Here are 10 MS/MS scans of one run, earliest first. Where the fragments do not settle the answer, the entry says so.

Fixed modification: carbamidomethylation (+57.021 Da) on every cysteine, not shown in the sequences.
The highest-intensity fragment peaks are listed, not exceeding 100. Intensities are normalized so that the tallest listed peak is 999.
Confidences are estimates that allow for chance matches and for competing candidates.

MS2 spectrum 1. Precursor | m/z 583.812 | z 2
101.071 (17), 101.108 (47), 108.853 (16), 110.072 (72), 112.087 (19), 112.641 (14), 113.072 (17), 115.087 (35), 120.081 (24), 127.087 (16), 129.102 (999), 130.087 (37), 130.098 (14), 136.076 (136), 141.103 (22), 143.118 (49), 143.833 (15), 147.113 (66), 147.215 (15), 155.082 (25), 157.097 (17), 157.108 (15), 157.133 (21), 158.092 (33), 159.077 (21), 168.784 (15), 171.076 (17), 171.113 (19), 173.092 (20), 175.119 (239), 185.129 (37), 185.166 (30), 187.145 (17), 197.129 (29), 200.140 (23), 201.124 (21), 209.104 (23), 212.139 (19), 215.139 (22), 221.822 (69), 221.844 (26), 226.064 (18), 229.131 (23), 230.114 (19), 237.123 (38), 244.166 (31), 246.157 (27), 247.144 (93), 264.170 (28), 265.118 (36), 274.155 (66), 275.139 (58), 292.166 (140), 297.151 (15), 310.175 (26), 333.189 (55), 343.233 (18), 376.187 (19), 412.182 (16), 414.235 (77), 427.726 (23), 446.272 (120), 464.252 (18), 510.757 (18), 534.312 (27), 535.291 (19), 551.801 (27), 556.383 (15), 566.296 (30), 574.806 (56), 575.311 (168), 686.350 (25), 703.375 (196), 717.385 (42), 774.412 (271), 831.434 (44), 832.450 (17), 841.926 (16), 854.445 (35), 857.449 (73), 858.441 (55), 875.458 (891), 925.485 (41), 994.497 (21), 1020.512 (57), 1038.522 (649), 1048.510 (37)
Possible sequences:
- KYTAQEISAR [99%]
Calculated mass: 1165.6091 Da
Assignments: 101.071 imm(Q), 101.108 a1+, 112.087 imm(R-NH3), 136.076 imm(Y), 155.082 internal-TA-H2O, 157.108 y1-H2O+, 158.092 y1-NH3+, 159.077 internal-SA, 173.092 internal-TA, 175.119 y1+, 201.124 internal-IS, 229.131 y2-NH3+, 237.123 internal-YT-CO, 246.157 y2+, 264.170 a2+, 265.118 internal-YT, 274.155 b2-H2O+, 275.139 b2-NH3+, 292.166 b2+, 333.189 y3+, 376.187 b3-NH3+, 446.272 y4+, 464.252 b4+, 510.757 y9-H2O++, 574.806 prec-H2O++, 575.311 y5+, 686.350 y6-NH3+, 703.375 y6+, 774.412 y7+, 857.449 y8-H2O+, 875.458 y8+, 1020.512 y9-H2O+, 1038.522 y9+

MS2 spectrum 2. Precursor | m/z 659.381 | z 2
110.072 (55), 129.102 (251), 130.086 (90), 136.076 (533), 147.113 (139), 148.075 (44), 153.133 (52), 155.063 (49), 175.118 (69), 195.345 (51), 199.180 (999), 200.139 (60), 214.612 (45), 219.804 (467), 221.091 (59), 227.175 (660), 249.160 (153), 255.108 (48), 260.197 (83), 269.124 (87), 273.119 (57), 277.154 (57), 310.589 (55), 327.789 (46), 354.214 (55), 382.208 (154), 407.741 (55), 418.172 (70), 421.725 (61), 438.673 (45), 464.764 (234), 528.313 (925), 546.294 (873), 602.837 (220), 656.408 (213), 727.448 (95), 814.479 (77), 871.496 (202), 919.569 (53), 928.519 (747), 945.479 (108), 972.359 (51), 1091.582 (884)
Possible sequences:
- ILYGGSAKPGNIK [99%]
Calculated mass: 1316.7452 Da
Assignments: 129.102 y1-H2O+, 130.086 y1-NH3+, 136.076 imm(Y), 147.113 y1+, 199.180 a2+, 200.139 internal-AK, 221.091 internal-YG, 227.175 b2+, 249.160 internal-LY-CO, 260.197 y2+, 269.124 internal-PGN, 273.119 internal-GGSA, 277.154 internal-LY, 354.214 internal-AKPG, 382.208 internal-PGNI, 407.741 y8++, 464.764 y10++, 528.313 y5+, 546.294 y11++, 602.837 y12++, 656.408 y6+, 727.448 y7+, 814.479 y8+, 871.496 y9+, 928.519 y10+, 1091.582 y11+

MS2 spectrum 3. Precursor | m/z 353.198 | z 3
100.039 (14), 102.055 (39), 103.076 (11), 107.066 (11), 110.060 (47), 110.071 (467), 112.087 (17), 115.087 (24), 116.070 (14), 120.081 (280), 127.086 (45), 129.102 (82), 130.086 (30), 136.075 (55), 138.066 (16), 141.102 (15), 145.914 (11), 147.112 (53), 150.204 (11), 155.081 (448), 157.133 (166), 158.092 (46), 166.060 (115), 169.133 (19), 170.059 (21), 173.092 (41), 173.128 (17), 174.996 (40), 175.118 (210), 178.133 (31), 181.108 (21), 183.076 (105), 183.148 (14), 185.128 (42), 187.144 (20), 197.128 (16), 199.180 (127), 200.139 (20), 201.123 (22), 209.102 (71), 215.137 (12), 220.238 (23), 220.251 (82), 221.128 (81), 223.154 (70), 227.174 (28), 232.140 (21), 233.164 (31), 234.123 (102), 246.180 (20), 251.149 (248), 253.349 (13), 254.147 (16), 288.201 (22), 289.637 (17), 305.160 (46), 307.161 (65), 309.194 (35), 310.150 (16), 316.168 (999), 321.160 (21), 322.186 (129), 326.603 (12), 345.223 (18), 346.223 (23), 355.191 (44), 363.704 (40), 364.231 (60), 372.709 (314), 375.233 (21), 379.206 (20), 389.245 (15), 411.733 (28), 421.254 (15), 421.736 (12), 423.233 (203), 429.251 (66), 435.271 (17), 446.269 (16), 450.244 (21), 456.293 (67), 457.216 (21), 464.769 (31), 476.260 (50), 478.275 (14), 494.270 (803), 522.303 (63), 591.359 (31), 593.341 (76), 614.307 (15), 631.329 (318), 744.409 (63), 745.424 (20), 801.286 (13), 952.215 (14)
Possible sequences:
- EALLHATFR [99%]
Calculated mass: 1056.5716 Da
Assignments: 102.055 a1+, 110.071 imm(H), 112.087 imm(R-NH3), 120.081 imm(F), 157.133 internal-AL-CO, 158.092 y1-NH3+, 173.092 a2+, 175.118 y1+, 181.108 internal-HA-CO, 183.076 b2-H2O+, 185.128 internal-AL, 199.180 internal-LL-CO, 209.102 internal-HA, 223.154 internal-LH-CO, 227.174 internal-LL, 251.149 internal-LH, 305.160 y2-NH3+, 307.161 y5-H2O++, 310.150 internal-HAT, 316.168 y5++, 322.186 y2+, 363.704 y6-H2O++, 364.231 internal-LLH, 372.709 y6++, 423.233 y3+, 429.251 y7++, 435.271 internal-ALLH, 457.216 internal-HATF, 464.769 y8++, 476.260 y4-H2O+, 494.270 y4+, 614.307 y5-NH3+, 631.329 y5+, 744.409 y6+

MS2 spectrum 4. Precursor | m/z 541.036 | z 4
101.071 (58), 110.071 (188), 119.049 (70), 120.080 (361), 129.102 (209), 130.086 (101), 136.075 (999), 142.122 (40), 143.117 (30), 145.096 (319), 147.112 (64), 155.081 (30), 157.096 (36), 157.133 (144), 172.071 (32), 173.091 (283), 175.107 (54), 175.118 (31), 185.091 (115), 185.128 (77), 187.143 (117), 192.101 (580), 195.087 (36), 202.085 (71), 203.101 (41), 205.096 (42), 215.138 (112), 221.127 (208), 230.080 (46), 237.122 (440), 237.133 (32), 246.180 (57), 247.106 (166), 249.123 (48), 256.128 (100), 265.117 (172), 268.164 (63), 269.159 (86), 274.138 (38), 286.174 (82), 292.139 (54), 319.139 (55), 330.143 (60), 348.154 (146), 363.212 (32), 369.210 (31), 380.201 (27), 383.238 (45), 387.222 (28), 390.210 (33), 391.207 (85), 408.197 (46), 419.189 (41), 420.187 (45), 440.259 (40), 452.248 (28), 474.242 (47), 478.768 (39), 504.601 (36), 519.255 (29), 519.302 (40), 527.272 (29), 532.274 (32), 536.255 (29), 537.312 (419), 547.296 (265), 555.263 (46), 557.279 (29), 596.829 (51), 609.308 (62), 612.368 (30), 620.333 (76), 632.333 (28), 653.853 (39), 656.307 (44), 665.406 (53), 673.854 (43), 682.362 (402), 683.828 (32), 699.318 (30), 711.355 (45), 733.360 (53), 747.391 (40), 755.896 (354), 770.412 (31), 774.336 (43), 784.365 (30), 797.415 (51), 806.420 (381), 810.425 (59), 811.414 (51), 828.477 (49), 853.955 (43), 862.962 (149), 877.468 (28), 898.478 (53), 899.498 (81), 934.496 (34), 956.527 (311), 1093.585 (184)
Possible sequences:
- YTTALTFGNVHGAYKPGHVK [99%]
Calculated mass: 2160.1116 Da
Assignments: 110.071 imm(H), 120.080 imm(F), 129.102 y1-H2O+, 130.086 y1-NH3+, 136.075 imm(Y), 145.096 internal-TA-CO, 147.112 y1+, 155.081 internal-PG, 157.133 internal-AL-CO, 172.071 internal-GN, 173.091 internal-TA, 175.107 internal-TT-CO, 185.091 internal-TT-H2O, 185.128 internal-AL, 187.143 internal-LT-CO, 195.087 internal-HG, 203.101 internal-TT, 205.096 internal-FG, 215.138 internal-LT, 221.127 internal-TF-CO, 237.122 a2+, 237.133 internal-VH, 246.180 y2+, 247.106 b2-H2O+, 249.123 internal-TF, 256.128 internal-TTA-H2O, 265.117 b2+, 268.164 internal-TAL-H2O, 269.159 y5++, 274.138 internal-TTA, 286.174 internal-TAL, 292.139 internal-PGH, 319.139 internal-FGN, 348.154 b3-H2O+, 383.238 y3+, 387.222 internal-TTAL, 391.207 internal-PGHV, 408.197 internal-GNVH, 419.189 b4-H2O+, 420.187 internal-TFGN, 440.259 y4+, 478.768 y9++, 532.274 b5-H2O+, 537.312 y5+, 547.296 y10++, 596.829 y11++, 653.853 y12++, 665.406 y6+, 673.854 y13-NH3++, 682.362 y13++, 755.896 y14++, 797.415 y15-H2O++, 806.420 y15++, 853.955 y16-H2O++, 862.962 y16++, 898.478 y17++, 899.498 y8+, 956.527 y9+, 1093.585 y10+

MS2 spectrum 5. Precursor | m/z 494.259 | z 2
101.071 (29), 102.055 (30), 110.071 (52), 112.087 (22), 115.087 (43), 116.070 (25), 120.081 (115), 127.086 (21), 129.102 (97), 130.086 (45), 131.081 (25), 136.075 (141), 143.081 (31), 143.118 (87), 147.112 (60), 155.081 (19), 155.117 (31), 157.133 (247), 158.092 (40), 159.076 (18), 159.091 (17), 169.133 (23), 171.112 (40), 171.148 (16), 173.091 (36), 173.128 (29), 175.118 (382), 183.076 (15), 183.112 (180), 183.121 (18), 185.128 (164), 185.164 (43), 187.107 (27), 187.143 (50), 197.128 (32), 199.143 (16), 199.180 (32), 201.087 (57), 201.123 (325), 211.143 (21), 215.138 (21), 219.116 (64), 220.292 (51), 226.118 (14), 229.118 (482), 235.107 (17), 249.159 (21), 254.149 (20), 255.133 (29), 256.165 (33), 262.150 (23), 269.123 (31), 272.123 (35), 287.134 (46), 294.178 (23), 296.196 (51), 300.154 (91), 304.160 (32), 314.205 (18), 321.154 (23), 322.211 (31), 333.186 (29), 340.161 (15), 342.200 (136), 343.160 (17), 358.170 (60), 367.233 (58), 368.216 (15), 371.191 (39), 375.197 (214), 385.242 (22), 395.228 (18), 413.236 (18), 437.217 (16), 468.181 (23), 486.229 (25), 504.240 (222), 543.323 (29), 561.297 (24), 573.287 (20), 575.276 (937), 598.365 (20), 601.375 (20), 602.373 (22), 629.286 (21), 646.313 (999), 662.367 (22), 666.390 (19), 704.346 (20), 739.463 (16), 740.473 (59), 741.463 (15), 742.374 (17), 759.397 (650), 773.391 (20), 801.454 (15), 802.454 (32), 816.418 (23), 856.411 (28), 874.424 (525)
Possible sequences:
- LDLAAEAER [65%]
- LDIAAEAER [35%]
Assignments, taking the likeliest candidate: 102.055 imm(E), 112.087 imm(R-NH3), 115.087 internal-AA-CO, 143.081 internal-AA, 157.133 internal-LA-CO, 158.092 y1-NH3+, 173.091 internal-AE-CO, 175.118 y1+, 183.076 internal-AE-H2O, 185.128 internal-LA, 201.087 internal-AE, 201.123 a2+, 229.118 b2+, 256.165 internal-LAA, 272.123 internal-AAE, 287.134 y2-NH3+, 300.154 internal-DLA, 304.160 y2+, 314.205 a3+, 342.200 b3+, 343.160 internal-AAEA, 358.170 y3-NH3+, 371.191 internal-DLAA, 375.197 y3+, 385.242 a4+, 395.228 b4-H2O+, 413.236 b4+, 486.229 y4-H2O+, 504.240 y4+, 575.276 y5+, 629.286 y6-NH3+, 646.313 y6+, 742.374 y7-NH3+, 759.397 y7+, 856.411 y8-H2O+, 874.424 y8+

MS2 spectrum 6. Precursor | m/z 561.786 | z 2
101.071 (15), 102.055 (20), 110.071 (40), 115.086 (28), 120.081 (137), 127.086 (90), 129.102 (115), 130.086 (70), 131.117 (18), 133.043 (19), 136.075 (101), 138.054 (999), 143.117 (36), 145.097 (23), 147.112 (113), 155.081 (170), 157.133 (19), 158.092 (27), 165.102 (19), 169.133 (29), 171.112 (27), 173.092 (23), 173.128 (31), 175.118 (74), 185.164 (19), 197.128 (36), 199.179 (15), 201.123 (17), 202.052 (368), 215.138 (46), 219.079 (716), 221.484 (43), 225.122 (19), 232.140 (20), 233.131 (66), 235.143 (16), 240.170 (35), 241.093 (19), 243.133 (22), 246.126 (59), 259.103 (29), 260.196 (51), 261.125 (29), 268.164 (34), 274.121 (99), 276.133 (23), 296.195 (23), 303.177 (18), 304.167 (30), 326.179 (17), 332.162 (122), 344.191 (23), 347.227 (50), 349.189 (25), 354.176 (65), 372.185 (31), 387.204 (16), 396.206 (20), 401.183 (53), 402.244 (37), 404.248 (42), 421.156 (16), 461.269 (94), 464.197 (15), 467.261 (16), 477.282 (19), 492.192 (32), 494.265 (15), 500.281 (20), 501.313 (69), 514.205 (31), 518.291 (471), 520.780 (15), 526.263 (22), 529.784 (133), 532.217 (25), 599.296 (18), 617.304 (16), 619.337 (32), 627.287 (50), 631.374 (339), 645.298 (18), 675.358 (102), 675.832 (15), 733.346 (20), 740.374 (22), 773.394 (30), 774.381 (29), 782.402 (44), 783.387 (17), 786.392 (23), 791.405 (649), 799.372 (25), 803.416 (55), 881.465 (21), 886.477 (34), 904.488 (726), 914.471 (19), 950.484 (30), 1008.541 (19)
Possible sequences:
- AM[Oxidation]ICIGGGSIK [99%]
Calculated mass: 1121.5573 Da
Assignments: 129.102 y1-H2O+, 130.086 y1-NH3+, 133.043 imm(C(cam)), 143.117 internal-IG-CO, 147.112 y1+, 155.081 b2-CH4SO+, 171.112 internal-IG, 173.128 internal-SI-CO, 201.123 internal-SI, 219.079 b2+, 233.131 internal-M[Oxidation]I-CO, 246.126 internal-IC-CO, 259.103 internal-GGGS, 260.196 y2+, 261.125 internal-M[Oxidation]I, 268.164 b3-CH4SO+, 274.121 internal-IC, 304.167 a3+, 332.162 b3+, 347.227 y3+, 387.204 y8-H2O++, 396.206 y8++, 404.248 y4+, 421.156 internal-M[Oxidation]IC, 461.269 y5+, 464.197 a4+, 492.192 b4+, 494.265 y10-CH4SO++, 500.281 y6-H2O+, 518.291 y6+, 526.263 y10++, 529.784 prec-CH4SO++, 631.374 y7+, 773.394 y8-H2O+, 774.381 y8-NH3+, 791.405 y8+, 799.372 b9-CH4SO+, 886.477 y9-H2O+, 904.488 y9+

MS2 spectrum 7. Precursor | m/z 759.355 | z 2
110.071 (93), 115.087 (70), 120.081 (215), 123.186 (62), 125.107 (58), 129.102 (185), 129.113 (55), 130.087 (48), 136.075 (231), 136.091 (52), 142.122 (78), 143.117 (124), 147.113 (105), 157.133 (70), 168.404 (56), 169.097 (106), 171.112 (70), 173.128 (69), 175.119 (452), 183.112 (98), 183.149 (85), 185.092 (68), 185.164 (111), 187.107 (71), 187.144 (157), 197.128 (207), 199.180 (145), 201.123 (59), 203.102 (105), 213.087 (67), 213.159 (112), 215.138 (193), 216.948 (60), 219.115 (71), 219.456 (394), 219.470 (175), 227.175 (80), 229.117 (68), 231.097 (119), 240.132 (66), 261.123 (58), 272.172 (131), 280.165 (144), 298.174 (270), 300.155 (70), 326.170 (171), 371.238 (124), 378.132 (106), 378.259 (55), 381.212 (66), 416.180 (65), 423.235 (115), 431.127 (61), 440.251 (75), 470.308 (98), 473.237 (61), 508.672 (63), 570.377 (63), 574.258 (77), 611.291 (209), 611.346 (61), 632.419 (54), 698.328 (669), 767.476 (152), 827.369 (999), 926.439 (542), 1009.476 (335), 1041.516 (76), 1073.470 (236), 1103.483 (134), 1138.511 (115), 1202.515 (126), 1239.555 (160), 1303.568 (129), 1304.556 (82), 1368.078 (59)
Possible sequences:
- LTTEM[Oxidation]VESGMFTR [99%]
Calculated mass: 1516.6902 Da
Assignments: 120.081 imm(F), 129.113 imm(R), 175.119 y1+, 185.092 internal-TT-H2O, 187.144 a2+, 197.128 b2-H2O+, 201.123 internal-VE-CO, 203.102 internal-TT, 213.087 internal-TE-H2O, 215.138 b2+, 229.117 internal-VE, 231.097 internal-TE, 298.174 b3-H2O+, 378.132 internal-TEM[Oxidation], 423.235 y3+, 574.258 b5-H2O+, 611.291 y5+, 698.328 y6+, 827.369 y7+, 926.439 y8+, 1009.476 y9-CH4SO+, 1073.470 y9+, 1138.511 y10-CH4SO+, 1202.515 y10+, 1303.568 y11+

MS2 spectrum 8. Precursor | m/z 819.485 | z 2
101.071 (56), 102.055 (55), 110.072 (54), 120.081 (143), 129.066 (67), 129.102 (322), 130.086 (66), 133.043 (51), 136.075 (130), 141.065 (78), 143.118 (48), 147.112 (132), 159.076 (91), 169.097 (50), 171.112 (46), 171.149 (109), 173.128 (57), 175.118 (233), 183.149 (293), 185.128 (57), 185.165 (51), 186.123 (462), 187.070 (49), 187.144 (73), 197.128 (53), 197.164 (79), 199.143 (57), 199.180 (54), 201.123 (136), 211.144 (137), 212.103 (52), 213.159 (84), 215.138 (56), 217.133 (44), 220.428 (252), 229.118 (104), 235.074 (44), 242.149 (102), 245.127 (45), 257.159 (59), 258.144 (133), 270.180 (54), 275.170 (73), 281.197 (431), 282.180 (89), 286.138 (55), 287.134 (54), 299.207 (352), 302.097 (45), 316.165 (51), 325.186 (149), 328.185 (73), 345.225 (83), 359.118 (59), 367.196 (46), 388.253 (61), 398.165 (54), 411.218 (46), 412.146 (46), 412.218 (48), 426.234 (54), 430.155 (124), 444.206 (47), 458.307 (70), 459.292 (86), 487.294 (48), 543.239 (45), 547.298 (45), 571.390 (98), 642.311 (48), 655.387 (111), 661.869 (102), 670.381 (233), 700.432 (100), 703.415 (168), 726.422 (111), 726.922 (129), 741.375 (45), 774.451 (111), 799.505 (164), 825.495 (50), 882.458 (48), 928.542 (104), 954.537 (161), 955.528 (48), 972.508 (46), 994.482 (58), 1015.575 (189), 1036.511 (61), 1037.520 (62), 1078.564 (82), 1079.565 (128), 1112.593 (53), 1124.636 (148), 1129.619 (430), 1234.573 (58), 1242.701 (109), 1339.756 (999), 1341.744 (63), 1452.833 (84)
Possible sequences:
- GKLPLNSEVEILGIR [50%]
- GKLPINSEVEILGIR [50%]
Assignments, taking the likeliest candidate: 102.055 imm(E), 143.118 internal-LG-CO, 169.097 b2-NH3+, 171.112 internal-LG, 175.118 y1+, 183.149 internal-LP-CO, 186.123 b2+, 201.123 internal-EV-CO, 211.144 internal-LP, 229.118 internal-EV, 281.197 b3-H2O+, 282.180 b3-NH3+, 299.207 b3+, 325.186 internal-PLN, 345.225 y3+, 412.218 internal-PLNS, 444.206 internal-LNSE, 458.307 y4+, 571.390 y5+, 661.869 y12-NH3++, 670.381 y12++, 700.432 y6+, 726.922 y13++, 799.505 y7+, 928.542 y8+, 1015.575 y9+, 1112.593 y10-NH3+, 1129.619 y10+, 1242.701 y11+, 1339.756 y12+, 1452.833 y13+

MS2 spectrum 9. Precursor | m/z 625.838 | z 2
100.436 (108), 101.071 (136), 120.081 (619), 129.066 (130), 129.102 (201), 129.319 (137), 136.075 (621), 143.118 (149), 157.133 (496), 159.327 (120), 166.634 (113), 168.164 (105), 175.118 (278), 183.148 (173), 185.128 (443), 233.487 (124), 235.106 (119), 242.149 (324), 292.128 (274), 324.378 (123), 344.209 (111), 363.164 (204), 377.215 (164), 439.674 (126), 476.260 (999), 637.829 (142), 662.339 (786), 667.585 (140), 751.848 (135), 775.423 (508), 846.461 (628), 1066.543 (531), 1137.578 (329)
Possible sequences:
- IAGYALWPFGR [99%]
Calculated mass: 1249.6608 Da
Assignments: 101.071 internal-AG-CO, 120.081 imm(F), 129.066 internal-AG, 136.075 imm(Y), 157.133 a2+, 175.118 y1+, 185.128 b2+, 235.106 internal-YA, 242.149 b3+, 292.128 internal-AGY, 363.164 internal-AGYA, 476.260 y4+, 662.339 y5+, 846.461 y7+, 1066.543 y9+, 1137.578 y10+

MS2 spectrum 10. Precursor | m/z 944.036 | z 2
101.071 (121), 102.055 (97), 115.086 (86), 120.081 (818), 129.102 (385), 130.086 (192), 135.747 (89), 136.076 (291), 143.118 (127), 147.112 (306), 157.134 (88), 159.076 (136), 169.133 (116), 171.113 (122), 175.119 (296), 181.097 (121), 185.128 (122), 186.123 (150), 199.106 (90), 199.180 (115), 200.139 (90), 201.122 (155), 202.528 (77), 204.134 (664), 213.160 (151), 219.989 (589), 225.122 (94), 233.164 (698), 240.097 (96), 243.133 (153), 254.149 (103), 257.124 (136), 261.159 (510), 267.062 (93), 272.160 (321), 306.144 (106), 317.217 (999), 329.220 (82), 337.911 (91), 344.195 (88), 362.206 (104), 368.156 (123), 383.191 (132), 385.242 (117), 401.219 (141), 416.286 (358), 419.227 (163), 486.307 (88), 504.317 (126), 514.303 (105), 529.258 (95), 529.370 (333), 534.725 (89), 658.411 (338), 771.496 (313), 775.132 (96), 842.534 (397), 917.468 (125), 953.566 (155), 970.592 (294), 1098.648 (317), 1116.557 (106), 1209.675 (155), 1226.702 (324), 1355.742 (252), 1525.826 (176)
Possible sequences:
- LFTGLEQQQALELVLGK [99%]
Calculated mass: 1886.0513 Da
Assignments: 101.071 imm(Q), 102.055 imm(E), 120.081 imm(F), 129.102 y1-H2O+, 130.086 y1-NH3+, 143.118 internal-GL-CO, 147.112 y1+, 157.134 internal-AL-CO, 159.076 internal-TG, 171.113 internal-GL, 185.128 internal-AL, 186.123 y2-H2O+, 204.134 y2+, 213.160 internal-LV, 225.122 internal-LE-H2O, 233.164 a2+, 243.133 internal-LE, 254.149 internal-TGL-H2O, 257.124 internal-QQ, 261.159 b2+, 272.160 internal-TGL, 306.144 internal-FTG, 317.217 y3+, 344.195 b3-H2O+, 362.206 b3+, 401.219 b4-H2O+, 416.286 y4+, 419.227 b4+, 514.303 b5-H2O+, 529.370 y5+, 658.411 y6+, 771.496 y7+, 842.534 y8+, 917.468 b8+, 953.566 y9-NH3+, 970.592 y9+, 1098.648 y10+, 1116.557 b10+, 1209.675 y11-NH3+, 1226.702 y11+, 1355.742 y12+

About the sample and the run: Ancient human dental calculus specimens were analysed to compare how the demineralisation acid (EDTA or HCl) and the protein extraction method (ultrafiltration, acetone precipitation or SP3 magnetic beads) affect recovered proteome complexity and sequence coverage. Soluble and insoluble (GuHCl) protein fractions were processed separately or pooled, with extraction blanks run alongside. Sample conditions: organism: Homo sapiens; material: ancient dental calculus; protein fraction: insoluble (GuHCl). The peptides come from proteins digested with trypsin.